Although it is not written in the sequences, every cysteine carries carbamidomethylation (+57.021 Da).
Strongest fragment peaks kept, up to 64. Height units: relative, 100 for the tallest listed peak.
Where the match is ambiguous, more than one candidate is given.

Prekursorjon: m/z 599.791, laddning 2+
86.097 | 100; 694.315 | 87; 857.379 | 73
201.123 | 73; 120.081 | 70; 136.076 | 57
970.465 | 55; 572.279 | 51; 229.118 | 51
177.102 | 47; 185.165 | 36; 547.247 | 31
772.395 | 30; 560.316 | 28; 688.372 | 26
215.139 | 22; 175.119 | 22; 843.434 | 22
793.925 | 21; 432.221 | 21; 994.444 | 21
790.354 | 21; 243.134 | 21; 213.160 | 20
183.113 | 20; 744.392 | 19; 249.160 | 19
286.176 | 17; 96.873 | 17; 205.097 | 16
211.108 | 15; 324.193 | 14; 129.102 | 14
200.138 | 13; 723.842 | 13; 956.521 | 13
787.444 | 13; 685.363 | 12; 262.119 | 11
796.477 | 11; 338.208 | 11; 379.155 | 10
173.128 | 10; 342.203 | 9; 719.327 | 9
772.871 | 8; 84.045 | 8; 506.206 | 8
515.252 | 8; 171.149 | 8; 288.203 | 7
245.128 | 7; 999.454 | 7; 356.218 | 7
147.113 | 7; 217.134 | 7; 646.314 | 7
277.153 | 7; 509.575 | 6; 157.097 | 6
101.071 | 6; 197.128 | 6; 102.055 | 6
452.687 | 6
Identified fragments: y1 175.119; y3 432.221; y4 547.247; y5 694.315; y6 857.379; y7 970.465; b2 229.118; b3 342.203; b2-H2O 211.108; b3-H2O 324.193; a1 102.055; a2 201.123; int(VL-CO) 185.165; int(VL) 213.160; int(LY-CO) 249.160; int(LY) 277.153; immonium E-H2O 84.045; immonium L/I 86.097; immonium Q 101.071; immonium F 120.081; immonium Y 136.076
Hits: {"EVLYFDQER": "near certain"}
Elemental formula: C54H79N13O18
Calculated mass: 1197.5666 Da
Matched intensity: 55%
Neutral mass: 1197.567 Da
Stretches of unproven order: E1-V2, Q7-E8

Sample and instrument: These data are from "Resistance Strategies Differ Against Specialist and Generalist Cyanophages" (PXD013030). Sample details: organism: Synechococcus; treatment: cyanophage infection. The digesting enzyme was trypsin. Instrument: Q Exactive (fragmentation by HCD).